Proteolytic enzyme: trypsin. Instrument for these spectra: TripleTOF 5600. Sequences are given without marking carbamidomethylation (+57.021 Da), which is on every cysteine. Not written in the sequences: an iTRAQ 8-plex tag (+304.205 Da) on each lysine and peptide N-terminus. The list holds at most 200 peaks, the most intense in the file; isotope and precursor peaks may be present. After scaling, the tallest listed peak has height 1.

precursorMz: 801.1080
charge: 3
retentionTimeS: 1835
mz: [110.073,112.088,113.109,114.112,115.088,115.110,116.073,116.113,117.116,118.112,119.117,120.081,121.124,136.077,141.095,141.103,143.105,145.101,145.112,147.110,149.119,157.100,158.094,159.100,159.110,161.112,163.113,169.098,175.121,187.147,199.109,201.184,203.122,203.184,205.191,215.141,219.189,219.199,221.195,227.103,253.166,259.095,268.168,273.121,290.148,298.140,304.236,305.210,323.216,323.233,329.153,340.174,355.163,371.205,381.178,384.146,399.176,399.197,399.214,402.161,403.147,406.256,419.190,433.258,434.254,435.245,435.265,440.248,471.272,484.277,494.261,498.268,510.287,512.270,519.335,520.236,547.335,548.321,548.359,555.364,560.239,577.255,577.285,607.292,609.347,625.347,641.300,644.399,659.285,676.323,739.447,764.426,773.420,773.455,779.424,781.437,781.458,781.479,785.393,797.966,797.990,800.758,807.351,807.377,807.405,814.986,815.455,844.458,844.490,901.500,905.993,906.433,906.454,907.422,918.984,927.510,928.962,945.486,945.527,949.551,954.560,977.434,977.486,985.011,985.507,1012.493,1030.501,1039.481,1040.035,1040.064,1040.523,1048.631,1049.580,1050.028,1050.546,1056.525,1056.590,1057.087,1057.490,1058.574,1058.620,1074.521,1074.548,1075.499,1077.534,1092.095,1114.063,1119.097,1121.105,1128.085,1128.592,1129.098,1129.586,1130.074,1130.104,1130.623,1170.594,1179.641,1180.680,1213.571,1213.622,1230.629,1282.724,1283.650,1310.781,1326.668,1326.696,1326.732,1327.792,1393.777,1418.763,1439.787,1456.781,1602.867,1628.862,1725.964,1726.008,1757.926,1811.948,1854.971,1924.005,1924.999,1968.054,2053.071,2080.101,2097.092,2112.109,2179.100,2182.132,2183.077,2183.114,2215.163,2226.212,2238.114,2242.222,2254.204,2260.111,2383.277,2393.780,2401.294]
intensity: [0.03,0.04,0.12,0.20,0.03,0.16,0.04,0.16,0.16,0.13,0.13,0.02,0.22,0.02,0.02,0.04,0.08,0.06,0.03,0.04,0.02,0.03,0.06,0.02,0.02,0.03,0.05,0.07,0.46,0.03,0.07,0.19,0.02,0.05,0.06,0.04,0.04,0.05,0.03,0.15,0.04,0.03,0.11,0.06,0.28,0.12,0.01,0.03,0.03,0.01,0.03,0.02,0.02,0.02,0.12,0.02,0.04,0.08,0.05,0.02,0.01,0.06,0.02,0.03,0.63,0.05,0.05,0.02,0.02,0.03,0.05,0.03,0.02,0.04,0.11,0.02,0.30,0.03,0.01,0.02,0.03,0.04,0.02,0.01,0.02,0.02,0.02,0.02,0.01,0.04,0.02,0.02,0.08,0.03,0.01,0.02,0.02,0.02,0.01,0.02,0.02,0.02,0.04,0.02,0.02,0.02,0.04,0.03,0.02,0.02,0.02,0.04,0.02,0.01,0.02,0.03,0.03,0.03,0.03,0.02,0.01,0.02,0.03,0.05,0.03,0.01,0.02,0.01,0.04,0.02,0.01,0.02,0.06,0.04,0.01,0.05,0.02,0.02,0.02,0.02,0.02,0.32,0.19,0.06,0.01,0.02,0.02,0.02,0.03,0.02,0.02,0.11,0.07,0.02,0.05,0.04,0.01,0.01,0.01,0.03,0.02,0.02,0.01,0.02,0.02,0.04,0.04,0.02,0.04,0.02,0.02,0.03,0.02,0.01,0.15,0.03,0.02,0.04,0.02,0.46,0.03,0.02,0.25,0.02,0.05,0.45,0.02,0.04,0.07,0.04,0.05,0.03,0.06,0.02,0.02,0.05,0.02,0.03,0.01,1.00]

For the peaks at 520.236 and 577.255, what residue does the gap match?
Difference 57.019, in line with glycine (G) (residue mass 57.021).

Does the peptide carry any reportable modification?
Negative.

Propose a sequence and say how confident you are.
ELPEATILRPAVMVGTEDR
Reliability: confident, 99%

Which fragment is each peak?
2401.294 -> p | 434.254 -> b1 | 1854.971 -> y17 | 175.121 -> y1 | 1074.521 -> y10 | 547.335 -> b2 | 290.148 -> y2 | 1968.054 -> y18 | 114.112 -> reporter | 116.113 -> reporter | 115.110 -> reporter | 117.116 -> reporter | 227.103 -> PE internal | 1628.862 -> y15 | 119.117 -> reporter | 118.112 -> reporter | 298.140 -> PEA internal | 113.109 -> reporter | 519.335 -> a2 | 773.420 -> b4 | 199.109 -> PE-28 internal | 169.098 -> PA internal | 158.094 -> y1-17 | 273.121 -> y2-17 | 406.256 -> a1 | 1056.525 -> y10-18 | 141.103 -> PA-28 internal | 112.088 -> imm R-17 | 577.255 -> y5 | 676.323 -> y6 | 512.270 -> PEATI internal | 1326.696 -> y12-17 | 1327.792 -> b9 | 1757.926 -> y16 | 906.433 -> y8 | 807.351 -> y7 | 305.210 -> cleaved tag | 927.510 -> b6-18 | 945.527 -> b6 | 977.486 -> y9 | 1725.964 -> b13 | 1439.787 -> y13-17 | 844.458 -> b5 | 560.239 -> y5-17 | 1213.622 -> y11-17 | 419.190 -> y3 | 918.984 -> y17-18^2 | 1230.629 -> y11 | 402.161 -> y3-17 | 520.236 -> y4 | 1456.781 -> y13 | 644.399 -> b3 | 1057.490 -> y10-17 | 1310.781 -> b9-17 | 1058.620 -> b7 | 1057.087 -> b17^2 M+1 | 739.447 -> b11-18^2 | 1056.590 -> b17^2 | 797.966 -> b12^2 | 779.424 -> y14^2 | 403.147 -> GTED internal | 607.292 -> y11-17^2 | 659.285 -> y6-17

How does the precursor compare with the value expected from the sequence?
Computed m/z 801.1069, giving +1.3 ppm error.

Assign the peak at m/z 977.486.
The signal at m/z 977.486 corresponds to y9, namely the last 9 residues (AVMVGTEDR), charge 1+.